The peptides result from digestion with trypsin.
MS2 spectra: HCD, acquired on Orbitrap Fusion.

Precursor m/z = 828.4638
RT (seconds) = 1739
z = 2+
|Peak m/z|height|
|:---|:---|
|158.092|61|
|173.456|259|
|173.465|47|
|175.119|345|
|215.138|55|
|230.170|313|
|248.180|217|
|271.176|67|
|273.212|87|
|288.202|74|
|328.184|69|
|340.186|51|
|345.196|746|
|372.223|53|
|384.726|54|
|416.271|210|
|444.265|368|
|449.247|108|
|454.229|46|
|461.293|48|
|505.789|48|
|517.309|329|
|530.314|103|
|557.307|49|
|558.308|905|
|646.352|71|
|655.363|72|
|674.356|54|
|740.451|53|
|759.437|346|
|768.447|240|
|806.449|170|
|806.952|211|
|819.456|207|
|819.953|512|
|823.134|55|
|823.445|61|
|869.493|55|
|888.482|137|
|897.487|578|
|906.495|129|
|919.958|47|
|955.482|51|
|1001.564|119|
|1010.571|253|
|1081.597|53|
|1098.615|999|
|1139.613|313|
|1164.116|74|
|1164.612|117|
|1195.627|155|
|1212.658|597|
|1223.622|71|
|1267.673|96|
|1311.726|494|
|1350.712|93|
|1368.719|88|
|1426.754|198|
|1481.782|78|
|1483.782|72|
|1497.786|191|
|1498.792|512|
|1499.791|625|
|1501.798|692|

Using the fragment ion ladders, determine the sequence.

Charge 2+ and m/z 828.4638 put the neutral mass of the precursor at 1654.913 Da.

Stepping through the y ions from the C-terminus, beginning from water plus a proton (19.018):
y1 175.119: +156.101 = R
y2 288.202: +113.083 = L/I
y4 517.309: +229.107 = perhaps Q + T (order unknown)
y5 646.352: +129.043 = E
y6 759.437: +113.085 = L/I
y7 888.482: +129.045 = E
y8 1001.564: +113.082 = L/I
y9 1098.615: +97.051 = P
y10 1212.658: +114.043 = N
y11 1311.726: +99.068 = V
From the final y ion to the full peptide (MH+): 344.19 = D with the terminal +229.16

The b ions, taken from the N-terminus, build up from a proton (1.007):
b1 345.196: +344.189 = D with the terminal +229.16
b2 444.265: +99.069 = V
b3 558.308: +114.043 = N
b4 655.363: +97.055 = P
b5 768.447: +113.084 = L/I
b6 897.487: +129.040 = E
b7 1010.571: +113.084 = L/I
b8 1139.613: +129.042 = E
b9 1267.673: +128.060 = Q
b10 1368.719: +101.046 = T
End of the b ladder to MH+ - H2O: 269.19 = perhaps L/I + R (order unknown)

Calculated mass 1654.909 Da; matched peptide [+229.1629]-DVNPLELEQTIR. Caveat: nothing in these steps tells L from I.

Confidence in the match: 99%
Peaks accounted for: 175.119: y1 | 288.202: y2 | 517.309: y4 | 646.352: y5 | 759.437: y6 | 888.482: y7 | 1001.564: y8 | 1098.615: y9 | 1212.658: y10 | 1311.726: y11 | 345.196: b1 | 444.265: b2 | 558.308: b3 | 655.363: b4 | 768.447: b5 | 897.487: b6 | 1010.571: b7 | 1139.613: b8 | 1267.673: b9 | 1368.719: b10 | 158.092: y1-NH3 | 271.176: y2-NH3 | 372.223: y3-NH3 | 1081.597: y9-NH3 | 1195.627: y10-NH3 | 1350.712: b10-H2O | 416.271: a2 | 530.314: a3 | 740.451: a5 | 869.493: a6 | 819.456: prec-H2O++ | 819.953: prec-NH3++ | 215.138: internal-TI | 340.186: internal-PLE | 454.229: internal-NPLE | 230.170: whole tag